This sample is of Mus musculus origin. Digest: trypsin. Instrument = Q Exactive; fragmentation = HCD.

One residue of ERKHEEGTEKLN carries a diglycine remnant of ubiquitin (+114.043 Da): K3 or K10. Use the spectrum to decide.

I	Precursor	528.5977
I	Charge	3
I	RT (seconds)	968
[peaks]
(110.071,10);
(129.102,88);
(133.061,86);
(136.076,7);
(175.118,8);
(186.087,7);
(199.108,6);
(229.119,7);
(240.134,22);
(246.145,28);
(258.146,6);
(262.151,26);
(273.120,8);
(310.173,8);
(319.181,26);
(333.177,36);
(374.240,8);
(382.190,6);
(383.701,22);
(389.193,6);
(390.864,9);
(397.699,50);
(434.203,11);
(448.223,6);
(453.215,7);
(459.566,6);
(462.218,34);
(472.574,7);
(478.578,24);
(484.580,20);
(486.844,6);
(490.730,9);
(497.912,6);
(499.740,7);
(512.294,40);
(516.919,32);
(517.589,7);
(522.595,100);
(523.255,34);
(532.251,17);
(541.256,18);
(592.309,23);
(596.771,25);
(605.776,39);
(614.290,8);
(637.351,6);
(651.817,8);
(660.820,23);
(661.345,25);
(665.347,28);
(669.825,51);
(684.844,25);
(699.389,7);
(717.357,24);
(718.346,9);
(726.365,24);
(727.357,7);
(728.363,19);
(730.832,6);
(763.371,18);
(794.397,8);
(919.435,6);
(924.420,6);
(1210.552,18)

Agreement with b4^2 at 333.177, b5^2 at 397.699 and b9^2 at 605.776 is found for K3 but not for K10. The peptide is ERK[GG]HEEGTEKLN, with the modification on K3.

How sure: almost certain
Peak annotations: 110.071: imm H, 133.061: y1, 229.119: y2-NH3, 240.134: internal EK-H2O, 246.145: y2, 258.146: internal EK, 333.177: b4^2, 374.240: y3, 397.699: b5^2, 453.215: b6-H2O^2, 462.218: b6^2, 490.730: b7^2, 522.595: prec-H2O^3, 532.251: b8-H2O^2, 541.256: b8^2, 596.771: b9-H2O^2, 605.776: b9^2, 637.351: a4, 660.820: b10-H2O^2, 661.345: y6, 665.347: b4, 669.825: b10^2, 717.357: b11-H2O^2, 726.365: b11^2, 794.397: b5, 919.435: y8, 1210.552: b9